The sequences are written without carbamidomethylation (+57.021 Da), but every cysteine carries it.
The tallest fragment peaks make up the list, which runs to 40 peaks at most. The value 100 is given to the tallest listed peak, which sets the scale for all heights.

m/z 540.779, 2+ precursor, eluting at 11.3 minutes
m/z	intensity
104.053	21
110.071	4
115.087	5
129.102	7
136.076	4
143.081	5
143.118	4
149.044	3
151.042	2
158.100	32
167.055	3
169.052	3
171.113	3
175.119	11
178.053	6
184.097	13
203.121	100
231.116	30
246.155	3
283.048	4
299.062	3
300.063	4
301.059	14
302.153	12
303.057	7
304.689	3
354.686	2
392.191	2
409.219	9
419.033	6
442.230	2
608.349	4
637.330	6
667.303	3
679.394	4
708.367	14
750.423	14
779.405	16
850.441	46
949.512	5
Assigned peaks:
  175.119 y1 +R
  246.155 y2 +A
  409.219 y3 +Y
  637.330 y4 +K(+100.02)
  708.367 y5 +A
  354.686 y5++
  779.405 y6 +A
  850.441 y7 +A
  949.512 y8 +V
  231.116 b2 +MV
  302.153 b3 +A
  392.191 y3-NH3
  203.121 a2
  115.087 internal-AA-CO
  143.081 internal-AA
  143.118 internal-VA-CO
  171.113 internal-VA
  442.230 internal-AAAK(+100.02)
  104.053 immonium M
  136.076 immonium Y
Top candidate: MVAAAK(+100.02)YAR (prob. 0.99)
Elemental formula: C47H77N13O14S
Matched intensity: 69%
Protein match: ATP synthase F(1) complex subunit gamma, mitochondrial (Atp5f1c, Q91VR2)
Position in protein: 50-58
Measured neutral mass: 1079.543 Da
Order not fixed by the main ion series: none

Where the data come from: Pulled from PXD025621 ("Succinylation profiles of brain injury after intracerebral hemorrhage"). Derived from Mus musculus. The sample: strain: C57BL/6; material: brain tissue; treatment: sham (saline injection); time: 3 days after surgery; extract: succinyllysine-enriched peptides. Protease: trypsin. Instrument: Q Exactive HF (fragmentation by HCD).